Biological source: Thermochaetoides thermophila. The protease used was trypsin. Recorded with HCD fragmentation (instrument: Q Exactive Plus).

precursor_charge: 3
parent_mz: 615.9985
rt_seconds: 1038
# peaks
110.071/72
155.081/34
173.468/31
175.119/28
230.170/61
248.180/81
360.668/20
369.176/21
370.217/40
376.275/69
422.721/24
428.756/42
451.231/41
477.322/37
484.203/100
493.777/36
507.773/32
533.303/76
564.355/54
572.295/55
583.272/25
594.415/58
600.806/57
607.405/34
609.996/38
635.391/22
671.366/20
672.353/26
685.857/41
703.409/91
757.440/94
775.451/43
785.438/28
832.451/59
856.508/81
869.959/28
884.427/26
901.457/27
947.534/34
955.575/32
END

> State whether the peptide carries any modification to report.
Yes, modified as follows: a TMT 6/10/11-plex tag on the N-terminus.

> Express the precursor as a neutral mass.
Applying (m/z − 1.00728) × 3 yields 1844.974 Da.

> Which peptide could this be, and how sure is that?
[TMT6plex]-RAEEEGLEGLGVTTR
How sure: near certain, 99%
Could also be: none

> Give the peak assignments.
175.119: y1 | 230.170: intact tag | 422.721: b5^2 | 451.231: b6^2 | 507.773: b7^2 | 533.303: y5 | 572.295: b8^2 | 600.806: b9^2 | 609.996: p-H2O^3 | 685.857: b11^2 | 703.409: y7 | 832.451: y8 | 884.427: b6-NH3 | 901.457: b6

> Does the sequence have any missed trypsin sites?
The enzyme failed to cut after R1, giving a count of 1.

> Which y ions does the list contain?
y1, y5, y7 and y8.

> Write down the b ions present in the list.
b5, b6, b7, b8, b9 and b11.

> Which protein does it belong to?
Required for respiratory growth protein 7, mitochondrial (CTHT_0029540, G0S8D9, Chaetomium thermophilum), residues 255 to 269.